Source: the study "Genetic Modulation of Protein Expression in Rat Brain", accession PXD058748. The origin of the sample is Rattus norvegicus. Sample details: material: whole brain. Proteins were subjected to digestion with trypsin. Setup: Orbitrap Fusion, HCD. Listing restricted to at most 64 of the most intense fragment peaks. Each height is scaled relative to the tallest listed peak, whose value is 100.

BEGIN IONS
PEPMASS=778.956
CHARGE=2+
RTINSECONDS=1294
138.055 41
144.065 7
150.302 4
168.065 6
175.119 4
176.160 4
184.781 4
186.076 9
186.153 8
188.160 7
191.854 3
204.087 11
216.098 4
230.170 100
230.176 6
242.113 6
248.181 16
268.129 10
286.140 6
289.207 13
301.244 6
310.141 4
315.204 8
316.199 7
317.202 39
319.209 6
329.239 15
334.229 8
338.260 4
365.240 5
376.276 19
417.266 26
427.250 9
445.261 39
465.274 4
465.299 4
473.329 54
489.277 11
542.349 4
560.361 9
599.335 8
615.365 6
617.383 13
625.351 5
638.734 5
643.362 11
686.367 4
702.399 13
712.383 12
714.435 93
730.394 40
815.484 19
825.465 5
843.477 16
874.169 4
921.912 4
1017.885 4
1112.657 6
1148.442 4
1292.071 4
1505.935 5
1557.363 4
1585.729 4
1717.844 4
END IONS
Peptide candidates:
  [+229.1629]-SQPTSIPGSPK[+229.1629], 99%
Modifications: a TMT 6/10/11-plex tag on the N-terminus and a TMT 6/10/11-plex tag on K11
Calculated mass: 1555.8976 Da
Share of listed intensity explained: 68%
Backbone bonds with an ion: 9 of 10
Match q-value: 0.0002
Protein match: Pleckstrin homology-like domain, family B, member 1 (Phldb1, A0ABK0LXJ5)
Order taken from the database: P3-T4
Peak assignments:
230.170  whole tag
242.113  int PGS
268.129  int PTS-18
286.140  int PTS
289.207  a1
317.202  b1
376.276  y1
417.266  a2
427.250  b2-18
445.261  b2
473.329  y2
542.349  y3-18
560.361  y3
615.365  a4
617.383  y4
625.351  b4-18
643.362  b4
702.399  a5
712.383  b5-18
714.435  y5
730.394  b5
815.484  a6
825.465  b6-18
843.477  b6
1112.657  y9